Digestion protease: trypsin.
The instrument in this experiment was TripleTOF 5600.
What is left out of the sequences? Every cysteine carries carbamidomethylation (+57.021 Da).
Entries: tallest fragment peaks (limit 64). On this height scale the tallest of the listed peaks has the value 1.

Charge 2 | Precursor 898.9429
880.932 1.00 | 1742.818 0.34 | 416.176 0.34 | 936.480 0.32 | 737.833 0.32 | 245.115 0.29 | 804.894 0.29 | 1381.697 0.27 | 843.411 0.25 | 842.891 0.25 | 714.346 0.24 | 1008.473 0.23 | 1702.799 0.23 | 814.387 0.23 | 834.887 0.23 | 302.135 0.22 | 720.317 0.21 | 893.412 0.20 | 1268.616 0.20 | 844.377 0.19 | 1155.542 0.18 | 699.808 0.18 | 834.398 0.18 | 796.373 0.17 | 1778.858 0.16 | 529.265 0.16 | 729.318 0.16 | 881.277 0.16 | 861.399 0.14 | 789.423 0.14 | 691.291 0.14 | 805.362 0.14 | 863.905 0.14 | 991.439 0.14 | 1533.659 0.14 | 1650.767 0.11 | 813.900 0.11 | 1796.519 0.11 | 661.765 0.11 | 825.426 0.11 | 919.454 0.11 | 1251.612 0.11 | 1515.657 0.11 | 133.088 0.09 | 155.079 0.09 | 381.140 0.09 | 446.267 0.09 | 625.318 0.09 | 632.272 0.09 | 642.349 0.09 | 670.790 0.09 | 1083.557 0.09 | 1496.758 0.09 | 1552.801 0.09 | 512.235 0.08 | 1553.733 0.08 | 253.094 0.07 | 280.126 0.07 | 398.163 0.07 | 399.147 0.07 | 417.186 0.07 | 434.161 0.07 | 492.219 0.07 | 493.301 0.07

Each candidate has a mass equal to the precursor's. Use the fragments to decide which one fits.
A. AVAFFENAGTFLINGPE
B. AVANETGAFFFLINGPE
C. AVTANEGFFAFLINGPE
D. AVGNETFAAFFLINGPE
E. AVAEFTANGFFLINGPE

Answer: B
Match counts for b and y ions: 11 for A, 15 for B, 11 for C, 13 for D and 13 for E.

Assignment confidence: 99%
Peak identities:
y2: 245.12
y3: 302.14
y4-H2O: 398.16
y4-NH3: 399.15
y4: 416.18
y5-NH3: 512.24
y5: 529.27
y6-NH3: 625.32
y6: 642.35
b8: 714.35
y7: 789.42
b9-H2O: 843.41
b9-NH3: 844.38
b9: 861.40
y8-NH3: 919.45
y8: 936.48
b10-NH3: 991.44
b10: 1008.47
y9: 1083.56
b11: 1155.54
b12-NH3: 1251.61
b12: 1268.62
b13: 1381.70
b15: 1552.80